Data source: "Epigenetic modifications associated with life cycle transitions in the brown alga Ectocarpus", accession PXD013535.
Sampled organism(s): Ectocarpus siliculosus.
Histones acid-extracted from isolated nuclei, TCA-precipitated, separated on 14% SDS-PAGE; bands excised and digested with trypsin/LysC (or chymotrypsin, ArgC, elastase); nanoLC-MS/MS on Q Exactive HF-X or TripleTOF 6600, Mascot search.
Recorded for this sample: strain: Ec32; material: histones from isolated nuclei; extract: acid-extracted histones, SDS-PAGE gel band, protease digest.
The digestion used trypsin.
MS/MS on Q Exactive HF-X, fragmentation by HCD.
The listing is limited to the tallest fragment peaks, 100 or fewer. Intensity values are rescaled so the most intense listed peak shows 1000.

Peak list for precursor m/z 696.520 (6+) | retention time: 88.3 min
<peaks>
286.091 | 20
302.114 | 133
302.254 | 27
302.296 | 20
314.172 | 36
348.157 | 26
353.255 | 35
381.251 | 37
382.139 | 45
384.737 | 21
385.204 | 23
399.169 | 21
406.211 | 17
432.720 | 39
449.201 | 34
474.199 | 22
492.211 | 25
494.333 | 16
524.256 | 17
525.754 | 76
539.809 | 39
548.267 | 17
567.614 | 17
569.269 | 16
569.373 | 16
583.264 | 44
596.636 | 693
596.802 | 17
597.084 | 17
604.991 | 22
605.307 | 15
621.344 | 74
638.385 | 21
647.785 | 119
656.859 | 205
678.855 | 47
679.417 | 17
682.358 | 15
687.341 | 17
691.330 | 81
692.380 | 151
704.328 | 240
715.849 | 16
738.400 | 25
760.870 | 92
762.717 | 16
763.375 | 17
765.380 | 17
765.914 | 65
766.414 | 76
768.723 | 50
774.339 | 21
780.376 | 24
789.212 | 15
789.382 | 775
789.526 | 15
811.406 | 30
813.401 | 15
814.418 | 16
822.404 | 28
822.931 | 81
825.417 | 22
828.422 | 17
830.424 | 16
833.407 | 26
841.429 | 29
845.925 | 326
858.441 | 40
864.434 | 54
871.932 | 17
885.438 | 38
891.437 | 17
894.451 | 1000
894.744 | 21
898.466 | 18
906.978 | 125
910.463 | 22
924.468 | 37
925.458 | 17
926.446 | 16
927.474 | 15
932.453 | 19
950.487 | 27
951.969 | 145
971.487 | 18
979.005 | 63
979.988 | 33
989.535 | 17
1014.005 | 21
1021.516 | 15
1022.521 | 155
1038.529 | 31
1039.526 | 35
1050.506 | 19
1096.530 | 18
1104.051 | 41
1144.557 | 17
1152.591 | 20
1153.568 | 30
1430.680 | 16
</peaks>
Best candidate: ALEAYGLDPEKWGVNVQPYSGSPANFAAYTALLRPHDR (0.99)
Modified residues: none; Formula: C190H281N51O56; Theoretical neutral mass: 4173.0708 Da; Share of listed intensity explained: 25%; From protein: Serine hydroxymethyltransferase (SHMT2, D8LFD6); Neutral mass: 4173.076 Da
Annotated peaks: 524.256 [y4], 539.809 [y9^2], 621.344 [y10^2 +Y], 656.859 [y11^2 +A], 692.380 [y12^2 +A], 765.914 [y13^2 +F], 822.931 [y14^2 +N], 858.441 [y15^2 +A], 906.978 [y16^2 +P], 604.991 [y16^3], 950.487 [y17^2 +S], 979.005 [y18^2 +G], 1022.521 [y19^2 +S], 1104.051 [y20^2 +Y], 1152.591 [y21^2 +P], 768.723 [y21^3], 811.406 [y22^3 +Q], 314.172 [b3 +ALE], 385.204 [b4 +A], 548.267 [b5 +Y], 833.407 [b8 +GLD], 687.341 [b12^2], 1430.680 [b13 +G], 715.849 [b13^2], 765.380 [b14^2 +V], 822.404 [b15^2 +N], 871.932 [b16^2 +V], 814.418 [y14-NH3^2], 898.466 [y16-NH3^2], 1014.005 [y19-NH3^2], 813.401 [b15-H2O^2], 927.474 [b17-NH3^2], 348.157 [internal-PYS], 449.201 [internal-YGLD], 492.211 [internal-PYSGS], 766.414 [y13^2 iso1]